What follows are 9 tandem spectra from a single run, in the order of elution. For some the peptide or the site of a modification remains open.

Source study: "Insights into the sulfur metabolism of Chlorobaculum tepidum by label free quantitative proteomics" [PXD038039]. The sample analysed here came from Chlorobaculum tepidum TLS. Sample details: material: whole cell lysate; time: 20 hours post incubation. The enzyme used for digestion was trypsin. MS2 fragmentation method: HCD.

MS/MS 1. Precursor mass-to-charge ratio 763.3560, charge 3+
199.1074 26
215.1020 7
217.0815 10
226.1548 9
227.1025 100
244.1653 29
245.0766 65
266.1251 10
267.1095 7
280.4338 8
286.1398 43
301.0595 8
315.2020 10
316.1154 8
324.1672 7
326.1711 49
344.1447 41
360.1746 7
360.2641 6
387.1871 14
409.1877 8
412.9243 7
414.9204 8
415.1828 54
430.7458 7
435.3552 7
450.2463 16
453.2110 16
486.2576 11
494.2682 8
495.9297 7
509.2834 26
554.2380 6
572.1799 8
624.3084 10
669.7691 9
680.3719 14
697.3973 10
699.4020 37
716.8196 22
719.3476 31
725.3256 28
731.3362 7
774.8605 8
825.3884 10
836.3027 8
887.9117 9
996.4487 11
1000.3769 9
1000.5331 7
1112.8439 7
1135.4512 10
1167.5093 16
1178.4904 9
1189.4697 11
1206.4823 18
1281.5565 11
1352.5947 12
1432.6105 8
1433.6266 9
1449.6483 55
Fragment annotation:
226.1548: y2-H2O
244.1653: y2
266.1251: internal-GHA
286.1398: b3
315.2020: y3
326.1711: internal-EVP
344.1447: internal-VDE
387.1871: a4
415.1828: b4
509.2834: y5
624.3084: y6
716.8196: y16-NH3(2+)
725.3256: y16(2+)
774.8605: y17(2+)
825.3884: y9
887.9117: y19(2+)
996.4487: y11
1167.5093: y13
1281.5565: y14
1352.5947: y15
1432.6105: y16-NH3
1449.6483: y16
Likeliest peptide: AVDEVPEVPANGNGNGSGN(deam)GHAPK
Confidence: 0.98
Precursor mass error: -0.2 ppm

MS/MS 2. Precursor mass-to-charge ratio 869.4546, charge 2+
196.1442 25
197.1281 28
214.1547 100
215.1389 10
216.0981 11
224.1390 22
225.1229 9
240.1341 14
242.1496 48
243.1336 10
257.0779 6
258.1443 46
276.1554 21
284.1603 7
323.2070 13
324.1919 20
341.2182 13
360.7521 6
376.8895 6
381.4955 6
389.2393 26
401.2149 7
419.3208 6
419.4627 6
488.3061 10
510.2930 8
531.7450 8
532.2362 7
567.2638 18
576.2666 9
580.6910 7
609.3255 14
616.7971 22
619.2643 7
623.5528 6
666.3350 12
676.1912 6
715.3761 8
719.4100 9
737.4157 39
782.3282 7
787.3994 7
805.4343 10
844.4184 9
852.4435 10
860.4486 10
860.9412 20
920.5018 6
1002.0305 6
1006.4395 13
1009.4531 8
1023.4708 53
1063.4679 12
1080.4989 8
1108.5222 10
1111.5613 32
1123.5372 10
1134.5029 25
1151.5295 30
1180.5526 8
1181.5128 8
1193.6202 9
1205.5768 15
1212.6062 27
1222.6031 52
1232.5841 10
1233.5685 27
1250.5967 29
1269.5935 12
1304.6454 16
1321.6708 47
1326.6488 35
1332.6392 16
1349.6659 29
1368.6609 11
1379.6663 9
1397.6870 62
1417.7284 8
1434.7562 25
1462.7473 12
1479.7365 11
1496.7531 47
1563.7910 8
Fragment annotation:
214.1547: a2
215.1389: internal-LE-CO
216.0981: internal-NT
224.1390: b2-H2O
225.1229: b2-NH3
242.1496: b2
243.1336: internal-LE
258.1443: y2-H2O
276.1554: y2
323.2070: b3-H2O
324.1919: b3-NH3
341.2182: b3
389.2393: y3
488.3061: y4
852.4435: y8
860.4486: prec-H2O(2+)
860.9412: prec-NH3(2+)
1006.4395: b10-NH3
1023.4708: b10
1063.4679: b11-NH3
1080.4989: b11
1111.5613: y11
1123.5372: a12
1134.5029: b12-NH3
1151.5295: b12
1212.6062: y12
1222.6031: a13
1232.5841: b13-H2O
1233.5685: b13-NH3
1250.5967: b13
1321.6708: a14
1326.6488: y13
1332.6392: b14-NH3
1349.6659: b14
1379.6663: y14-H2O
1397.6870: y14
1434.7562: a15
1462.7473: b15
1479.7365: y15-NH3
1496.7531: y15
Likeliest peptide: QIVANTGTTDGAVVLEK plus a sodium ion in place of a proton (+21.982 Da), site not determined
Confidence: 0.90

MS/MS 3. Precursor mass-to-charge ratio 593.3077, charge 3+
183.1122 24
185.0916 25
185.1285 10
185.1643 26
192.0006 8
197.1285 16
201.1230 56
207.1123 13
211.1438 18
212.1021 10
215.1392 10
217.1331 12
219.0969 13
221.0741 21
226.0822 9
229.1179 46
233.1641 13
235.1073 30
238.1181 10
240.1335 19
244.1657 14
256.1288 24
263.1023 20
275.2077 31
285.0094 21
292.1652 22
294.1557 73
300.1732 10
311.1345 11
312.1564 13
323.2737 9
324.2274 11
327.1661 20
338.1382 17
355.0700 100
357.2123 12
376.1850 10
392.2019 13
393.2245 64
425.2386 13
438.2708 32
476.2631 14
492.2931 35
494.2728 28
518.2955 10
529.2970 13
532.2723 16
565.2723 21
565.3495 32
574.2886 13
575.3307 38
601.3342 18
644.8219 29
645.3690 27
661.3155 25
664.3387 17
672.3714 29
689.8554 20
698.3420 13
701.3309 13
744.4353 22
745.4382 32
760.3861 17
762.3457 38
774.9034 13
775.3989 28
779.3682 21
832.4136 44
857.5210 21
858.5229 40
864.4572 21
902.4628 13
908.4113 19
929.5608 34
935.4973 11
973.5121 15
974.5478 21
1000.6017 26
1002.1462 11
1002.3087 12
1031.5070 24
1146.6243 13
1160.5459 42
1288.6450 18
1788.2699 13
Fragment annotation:
201.1230: a2
229.1179: b2
275.2077: y2
376.1850: b3
392.2019: y6-H2O(2+)
438.2708: y3
518.2955: internal-FLKE
601.3342: y4
644.8219: y10(2+)
661.3155: b11-H2O(2+)
672.3714: y5
774.9034: y12(2+)
775.3989: y12(2+)+i
832.4136: y13(2+)
902.4628: y7
1031.5070: y8
1160.5459: y9
1288.6450: y10
Likeliest peptide: IDFLKEETEAYYKK isolated at M+1
Confidence: 0.99

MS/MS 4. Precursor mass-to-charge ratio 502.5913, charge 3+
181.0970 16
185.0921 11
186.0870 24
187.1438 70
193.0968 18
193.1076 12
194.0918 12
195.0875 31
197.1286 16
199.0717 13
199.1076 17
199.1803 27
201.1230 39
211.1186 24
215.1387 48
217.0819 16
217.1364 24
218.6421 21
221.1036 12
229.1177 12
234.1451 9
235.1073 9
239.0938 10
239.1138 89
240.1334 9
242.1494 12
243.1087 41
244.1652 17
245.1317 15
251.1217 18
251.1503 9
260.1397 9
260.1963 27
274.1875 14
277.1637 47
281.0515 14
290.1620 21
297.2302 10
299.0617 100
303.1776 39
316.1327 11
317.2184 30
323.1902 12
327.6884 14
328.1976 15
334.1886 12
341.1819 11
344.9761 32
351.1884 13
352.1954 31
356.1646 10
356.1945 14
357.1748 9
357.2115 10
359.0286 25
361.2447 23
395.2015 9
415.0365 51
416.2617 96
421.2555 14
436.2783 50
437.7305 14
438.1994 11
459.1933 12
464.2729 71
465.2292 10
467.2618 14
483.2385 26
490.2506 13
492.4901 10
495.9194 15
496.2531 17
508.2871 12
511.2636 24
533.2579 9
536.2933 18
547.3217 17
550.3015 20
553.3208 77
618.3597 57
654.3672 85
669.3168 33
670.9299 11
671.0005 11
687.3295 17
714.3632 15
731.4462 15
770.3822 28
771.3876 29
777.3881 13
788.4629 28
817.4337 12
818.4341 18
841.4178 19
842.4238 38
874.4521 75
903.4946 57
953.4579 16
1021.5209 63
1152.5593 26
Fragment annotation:
211.1186: a2
221.1036: b2-H2O
239.1138: b2
277.1637: y4(2+)
303.1776: y2
327.6884: y5(2+)
334.1886: b3-H2O
352.1954: b3
416.2617: y3
437.7305: y7(2+)
465.2292: b4-H2O
483.2385: b4
495.9194: prec-H2O(3+)
496.2531: prec-H2O(3+)+i
511.2636: y8(2+)
536.2933: y4-NH3
553.3208: y4
654.3672: y5
669.3168: b6-H2O
687.3295: b6
817.4337: y6
818.4341: y6+i
874.4521: y7
1021.5209: y8
1152.5593: y9
Likeliest peptide: HTIMFGYTHLQR isolated at M+2
Confidence: 0.99

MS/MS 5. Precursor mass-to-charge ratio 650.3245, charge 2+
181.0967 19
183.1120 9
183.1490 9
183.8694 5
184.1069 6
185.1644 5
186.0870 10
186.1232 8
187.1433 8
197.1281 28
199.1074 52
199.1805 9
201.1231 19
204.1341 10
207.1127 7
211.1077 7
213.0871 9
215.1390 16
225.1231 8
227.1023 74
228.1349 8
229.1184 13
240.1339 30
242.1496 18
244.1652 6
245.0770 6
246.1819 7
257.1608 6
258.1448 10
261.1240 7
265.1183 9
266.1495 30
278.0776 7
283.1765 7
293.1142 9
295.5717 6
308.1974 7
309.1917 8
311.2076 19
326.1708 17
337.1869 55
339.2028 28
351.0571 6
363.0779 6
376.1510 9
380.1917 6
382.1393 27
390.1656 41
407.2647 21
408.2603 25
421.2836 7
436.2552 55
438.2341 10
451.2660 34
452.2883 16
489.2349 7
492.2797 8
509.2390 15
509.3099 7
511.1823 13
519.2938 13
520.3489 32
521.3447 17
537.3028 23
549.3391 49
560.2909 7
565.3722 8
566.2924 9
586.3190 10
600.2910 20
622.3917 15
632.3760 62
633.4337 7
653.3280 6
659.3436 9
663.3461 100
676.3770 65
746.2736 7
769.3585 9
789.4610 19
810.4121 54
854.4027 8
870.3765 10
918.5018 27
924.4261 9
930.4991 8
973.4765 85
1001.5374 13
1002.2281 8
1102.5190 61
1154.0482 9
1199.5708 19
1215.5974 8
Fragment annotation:
197.1281: b2
326.1708: b3
376.1510: internal-PDY
390.1656: internal-PEY
451.2660: y3
489.2349: b4
566.2924: y4
600.2910: y9(2+)
663.3461: y5
810.4121: y6
973.4765: y7
1102.5190: y8
1199.5708: y9
Likeliest peptide: VPEYFPDYLR isolated at M+1
Confidence: 0.99

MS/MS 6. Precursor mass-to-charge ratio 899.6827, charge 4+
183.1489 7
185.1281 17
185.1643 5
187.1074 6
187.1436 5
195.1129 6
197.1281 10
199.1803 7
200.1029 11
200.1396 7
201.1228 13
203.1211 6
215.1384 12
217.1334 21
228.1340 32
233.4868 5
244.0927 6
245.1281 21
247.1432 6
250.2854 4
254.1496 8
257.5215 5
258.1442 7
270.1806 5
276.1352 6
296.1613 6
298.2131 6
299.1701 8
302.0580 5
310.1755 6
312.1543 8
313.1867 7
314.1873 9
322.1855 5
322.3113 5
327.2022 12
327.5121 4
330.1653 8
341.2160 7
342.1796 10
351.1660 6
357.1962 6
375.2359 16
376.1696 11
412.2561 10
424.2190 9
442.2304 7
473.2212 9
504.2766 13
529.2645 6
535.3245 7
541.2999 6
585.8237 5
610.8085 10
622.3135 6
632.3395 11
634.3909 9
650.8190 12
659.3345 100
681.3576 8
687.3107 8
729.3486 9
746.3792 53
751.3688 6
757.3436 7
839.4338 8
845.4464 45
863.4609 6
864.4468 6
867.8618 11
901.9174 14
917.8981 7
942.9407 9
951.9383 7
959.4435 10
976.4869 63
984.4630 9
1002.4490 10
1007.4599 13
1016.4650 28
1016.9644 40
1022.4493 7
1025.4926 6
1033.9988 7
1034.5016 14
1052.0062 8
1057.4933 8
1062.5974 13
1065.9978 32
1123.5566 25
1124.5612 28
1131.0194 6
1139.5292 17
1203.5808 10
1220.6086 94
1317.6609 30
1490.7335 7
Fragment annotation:
185.1281: b2
195.1129: internal-PP
200.1396: internal-IN-CO
201.1228: internal-SL
217.1334: internal-FP-CO
228.1340: internal-IN
245.1281: internal-FP
247.1432: internal-VF
298.2131: b3
312.1543: internal-LDT-H2O
330.1653: internal-LDT
341.2160: internal-LIN
342.1796: internal-FPP
375.2359: y3
376.1696: internal-PFM
412.2561: b4
473.2212: internal-PPFM
504.2766: y4
610.8085: y10(2+)
632.3395: y5
650.8190: y11-NH3(2+)
659.3345: y11(2+)
729.3486: y6-NH3
746.3792: y6
845.4464: y7
942.9407: b17-H2O(2+)
951.9383: b17(2+)
976.4869: y8
1007.4599: b18-H2O(2+)
1016.4650: b18(2+)
1016.9644: b18(2+)+i
1057.4933: b19-NH3(2+)
1065.9978: b19(2+)
1123.5566: y9
1124.5612: y9+i
1131.0194: b20-NH3(2+)
1139.5292: b20(2+)
1203.5808: y10-NH3
1220.6086: y10
1317.6609: y11
Likeliest peptide: ALINFM(ox)LDTHSANHGYTEVFPPFMVNQESLR isolated at M+1
Confidence: 0.95

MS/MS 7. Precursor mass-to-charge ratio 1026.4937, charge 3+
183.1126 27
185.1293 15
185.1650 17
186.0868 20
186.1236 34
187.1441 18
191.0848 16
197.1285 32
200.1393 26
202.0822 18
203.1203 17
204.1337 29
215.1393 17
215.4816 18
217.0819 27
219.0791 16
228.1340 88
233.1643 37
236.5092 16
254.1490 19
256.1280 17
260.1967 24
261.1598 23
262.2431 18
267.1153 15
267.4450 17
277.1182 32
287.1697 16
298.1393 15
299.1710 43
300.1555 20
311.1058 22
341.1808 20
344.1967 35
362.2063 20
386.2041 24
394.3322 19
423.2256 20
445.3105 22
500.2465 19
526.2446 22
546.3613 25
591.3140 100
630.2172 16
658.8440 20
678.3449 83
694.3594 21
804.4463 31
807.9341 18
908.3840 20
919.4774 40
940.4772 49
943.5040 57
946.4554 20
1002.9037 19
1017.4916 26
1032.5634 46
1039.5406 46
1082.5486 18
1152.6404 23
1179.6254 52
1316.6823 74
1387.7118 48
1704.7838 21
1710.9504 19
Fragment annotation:
191.0848: a2
219.0791: b2
256.1280: internal-SPA
344.1967: internal-PVF
362.2063: internal-FIT
423.2256: y3
591.3140: y5
678.3449: y6
908.3840: b8
940.4772: y8
1039.5406: y9
1152.6404: y10
Likeliest peptide: SMFEQADVPVFITDTDGALVYVSPAFEK isolated at M+1
Confidence: 0.80
Not ruled out: SMFEQ(deam)ADVPVFITDTDGALVYVSPAFEK, 0.05

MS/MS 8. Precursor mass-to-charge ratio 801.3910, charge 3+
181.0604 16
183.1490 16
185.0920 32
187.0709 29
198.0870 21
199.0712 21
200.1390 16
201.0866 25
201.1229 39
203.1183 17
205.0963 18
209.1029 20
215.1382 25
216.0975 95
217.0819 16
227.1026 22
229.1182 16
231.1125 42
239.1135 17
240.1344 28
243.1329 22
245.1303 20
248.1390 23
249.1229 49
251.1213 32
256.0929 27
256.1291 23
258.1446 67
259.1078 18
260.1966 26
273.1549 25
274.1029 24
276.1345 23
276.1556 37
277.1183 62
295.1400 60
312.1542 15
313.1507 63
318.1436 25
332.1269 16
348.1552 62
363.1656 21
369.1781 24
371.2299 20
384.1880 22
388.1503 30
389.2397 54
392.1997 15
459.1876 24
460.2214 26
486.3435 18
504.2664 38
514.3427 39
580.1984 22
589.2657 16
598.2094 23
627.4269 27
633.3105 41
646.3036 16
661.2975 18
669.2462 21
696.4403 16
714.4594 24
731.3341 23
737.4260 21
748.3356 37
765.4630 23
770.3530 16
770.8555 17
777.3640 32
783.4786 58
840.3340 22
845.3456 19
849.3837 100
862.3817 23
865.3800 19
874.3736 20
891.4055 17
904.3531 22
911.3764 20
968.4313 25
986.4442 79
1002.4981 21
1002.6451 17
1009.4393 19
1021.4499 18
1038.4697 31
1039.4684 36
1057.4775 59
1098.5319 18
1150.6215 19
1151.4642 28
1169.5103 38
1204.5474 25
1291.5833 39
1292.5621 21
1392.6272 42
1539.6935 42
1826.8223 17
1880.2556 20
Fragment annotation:
187.0709: b2
256.0929: b3-H2O
260.1966: y2
274.1029: b3
369.1781: b4-H2O
371.2299: y3-H2O
389.2397: y3
504.2664: y4
633.3105: y5
777.3640: y7
874.3736: y8-NH3
891.4055: y8
1021.4499: y9-NH3
1038.4697: y9
1039.4684: y9+i
1169.5103: y10
Likeliest peptide: ADSILGFSITNIMFNGSEDELK isolated at M+1
Confidence: 0.90

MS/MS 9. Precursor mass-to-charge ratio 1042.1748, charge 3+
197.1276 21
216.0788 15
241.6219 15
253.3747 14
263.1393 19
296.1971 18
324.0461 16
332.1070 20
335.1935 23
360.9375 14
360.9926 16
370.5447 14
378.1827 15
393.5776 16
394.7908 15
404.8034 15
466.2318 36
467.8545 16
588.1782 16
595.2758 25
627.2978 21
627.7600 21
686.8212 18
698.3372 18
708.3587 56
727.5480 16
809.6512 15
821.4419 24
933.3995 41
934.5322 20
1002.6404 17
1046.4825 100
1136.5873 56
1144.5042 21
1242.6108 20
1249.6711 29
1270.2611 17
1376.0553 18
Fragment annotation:
197.1276: internal-PV
296.1971: internal-PVV
332.1070: internal-SED
335.1935: y3
466.2318: y4
595.2758: y5
627.2978: internal-PVVSED
708.3587: y6
821.4419: y7
933.3995: b10
934.5322: y8
1046.4825: b11
1136.5873: y10
1242.6108: b13
1249.6711: y11
Likeliest peptide: VGDVM(ox)ATGDALPVVSEDAMLSDLILEMTSK isolated at M+1
Confidence: 0.90